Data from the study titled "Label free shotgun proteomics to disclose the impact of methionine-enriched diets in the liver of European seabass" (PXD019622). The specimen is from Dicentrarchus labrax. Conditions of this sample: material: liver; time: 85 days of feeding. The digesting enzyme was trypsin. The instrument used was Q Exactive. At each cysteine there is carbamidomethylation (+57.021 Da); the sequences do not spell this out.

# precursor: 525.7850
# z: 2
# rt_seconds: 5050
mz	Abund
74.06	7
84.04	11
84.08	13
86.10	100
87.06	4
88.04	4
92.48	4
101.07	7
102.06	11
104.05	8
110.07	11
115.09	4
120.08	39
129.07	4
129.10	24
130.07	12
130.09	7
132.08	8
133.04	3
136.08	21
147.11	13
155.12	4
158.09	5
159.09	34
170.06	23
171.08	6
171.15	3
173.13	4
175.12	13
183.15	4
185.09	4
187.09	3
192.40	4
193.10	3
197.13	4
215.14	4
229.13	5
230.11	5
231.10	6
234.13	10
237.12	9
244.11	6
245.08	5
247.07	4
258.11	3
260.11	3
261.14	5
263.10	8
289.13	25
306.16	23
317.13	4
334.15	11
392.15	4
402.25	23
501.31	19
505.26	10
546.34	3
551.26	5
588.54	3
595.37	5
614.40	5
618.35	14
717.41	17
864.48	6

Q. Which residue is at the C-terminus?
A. K (lysine).

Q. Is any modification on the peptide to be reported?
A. No, there is none to report.

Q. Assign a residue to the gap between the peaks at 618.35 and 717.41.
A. The gap amounts to 99.06; the matching residue is valine (V) at residue mass 99.07.

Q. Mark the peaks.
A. y1 +K at 147.11, y4 +TQE at 505.26, y5 +L at 618.35, y6 +V at 717.41, y7 +F at 864.48, b2 +WF at 334.15, y1-H2O at 129.10, y1-NH3 at 130.09, a2 at 306.16, immonium T at 74.06, immonium E-H2O at 84.04, immonium K-NH3 at 84.08, immonium L/I at 86.10, immonium Q at 101.07, immonium E at 102.06, immonium F at 120.08, immonium W at 159.09

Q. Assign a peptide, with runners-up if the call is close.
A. WFVLTQEK [0.99]

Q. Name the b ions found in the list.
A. b2.

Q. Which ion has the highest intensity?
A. For m/z 86.10, the assignment is immonium L/I: the immonium ion of leucine or isoleucine.

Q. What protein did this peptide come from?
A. Tyrosine-protein kinase (btk, A0A8C4EVB9), residues 29 to 36.

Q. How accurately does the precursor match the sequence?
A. Since the calculated m/z is 525.7846, the error works out to +0.8 ppm.